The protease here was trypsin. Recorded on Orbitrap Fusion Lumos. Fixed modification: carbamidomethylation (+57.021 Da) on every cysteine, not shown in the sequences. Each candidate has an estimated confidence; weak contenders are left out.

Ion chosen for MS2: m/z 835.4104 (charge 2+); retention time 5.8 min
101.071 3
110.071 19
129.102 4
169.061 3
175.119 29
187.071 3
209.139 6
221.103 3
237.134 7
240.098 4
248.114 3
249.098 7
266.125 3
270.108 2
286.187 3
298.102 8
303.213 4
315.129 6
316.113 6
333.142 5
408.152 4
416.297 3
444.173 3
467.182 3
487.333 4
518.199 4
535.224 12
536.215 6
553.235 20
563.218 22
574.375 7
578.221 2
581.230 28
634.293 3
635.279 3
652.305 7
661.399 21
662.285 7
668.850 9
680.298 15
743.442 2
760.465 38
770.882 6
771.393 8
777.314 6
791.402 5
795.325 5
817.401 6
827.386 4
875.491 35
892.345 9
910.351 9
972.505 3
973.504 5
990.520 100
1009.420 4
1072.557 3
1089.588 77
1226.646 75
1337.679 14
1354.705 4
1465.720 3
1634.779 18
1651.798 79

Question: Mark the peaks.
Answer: y1 = 175.119, y2 = 303.213, y3 = 416.297, y4 = 487.333, y6 = 661.399, y7 = 760.465, y8 = 875.491, y9 = 990.520, y10 = 1089.588, y11 = 1226.646, y12 = 1354.705, y14 2+ = 770.882, b2 = 187.071, b3 = 316.113, b4 = 444.173, b5 = 581.230, b6 = 680.298, b7 = 795.325, b8 = 910.351, b9 = 1009.420, y2-NH3 = 286.187, y7-NH3 = 743.442, y9-H2O = 972.505, y10-NH3 = 1072.557, y12-NH3 = 1337.679, y12-H2O 2+ = 668.850, b2-H2O = 169.061, b3-H2O = 298.102, b5-H2O = 563.218, b6-H2O = 662.285, b7-H2O = 777.314, b8-H2O = 892.345, a5 = 553.235, a6 = 652.305, internal HV-CO = 209.139, internal HV = 237.134, internal QH = 266.125, internal GEQ = 315.129, immonium Q = 101.071, immonium H = 110.071

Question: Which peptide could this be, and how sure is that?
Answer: EGEQHVDDVSSALKR
Assignment confidence: firm, 99%
Competing matches: nothing close

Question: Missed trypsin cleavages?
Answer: The sequence shows 1: after K14.